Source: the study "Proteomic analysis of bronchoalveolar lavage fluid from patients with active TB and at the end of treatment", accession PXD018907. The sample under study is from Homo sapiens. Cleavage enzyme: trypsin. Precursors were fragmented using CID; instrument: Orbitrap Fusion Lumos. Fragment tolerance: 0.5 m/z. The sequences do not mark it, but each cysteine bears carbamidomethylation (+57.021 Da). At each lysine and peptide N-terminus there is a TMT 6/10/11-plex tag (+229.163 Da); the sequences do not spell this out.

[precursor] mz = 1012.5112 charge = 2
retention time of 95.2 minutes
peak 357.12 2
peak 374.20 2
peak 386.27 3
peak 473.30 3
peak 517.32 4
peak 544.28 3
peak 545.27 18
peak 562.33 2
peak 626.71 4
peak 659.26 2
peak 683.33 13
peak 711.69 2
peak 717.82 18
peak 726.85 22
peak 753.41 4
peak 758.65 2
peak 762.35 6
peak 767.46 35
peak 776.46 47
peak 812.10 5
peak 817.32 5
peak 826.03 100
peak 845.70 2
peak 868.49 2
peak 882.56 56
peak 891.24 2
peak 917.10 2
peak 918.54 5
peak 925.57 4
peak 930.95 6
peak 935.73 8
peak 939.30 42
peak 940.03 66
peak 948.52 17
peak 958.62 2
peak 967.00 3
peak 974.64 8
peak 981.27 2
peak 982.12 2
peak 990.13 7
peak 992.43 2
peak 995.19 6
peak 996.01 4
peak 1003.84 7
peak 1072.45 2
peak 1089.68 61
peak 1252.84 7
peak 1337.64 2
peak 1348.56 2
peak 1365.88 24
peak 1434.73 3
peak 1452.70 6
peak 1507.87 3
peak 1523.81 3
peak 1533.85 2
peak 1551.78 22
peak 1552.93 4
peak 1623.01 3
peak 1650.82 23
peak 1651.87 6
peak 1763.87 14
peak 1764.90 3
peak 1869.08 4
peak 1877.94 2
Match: RMPCAEDYLSVVLNQ 0.99
Mods: only the fixed ones
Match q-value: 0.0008
Source protein: Albumin (ALB, P02768)
Position in protein: 469-483
Taxon: Homo sapiens
Measured neutral mass: 2023.008 Da
Fragment matches: {"374.20": "y3 +LNQ", "473.30": "y4 +V", "935.73": "y8", "1507.87": "y13", "386.27": "b1 +R", "517.32": "b2 +M", "845.70": "b5 +PCA", "974.64": "b6 +E", "1089.68": "b7 +D", "545.27": "b7++", "1252.84": "b8 +Y", "1365.88": "b9 +L", "683.33": "b9++", "1452.70": "b10 +S", "726.85": "b10++", "1551.78": "b11 +V", "776.46": "b11++", "1650.82": "b12 +V", "826.03": "b12++", "1763.87": "b13 +L", "882.56": "b13++", "1877.94": "b14 +N", "918.54": "y8-NH3", "1434.73": "b10-H2O", "1533.85": "b11-H2O", "1523.81": "a11", "1623.01": "a12", "1003.84": "p-H2O++", "1552.93": "b11 isotope", "1651.87": "b12 isotope", "1764.90": "b13 isotope"}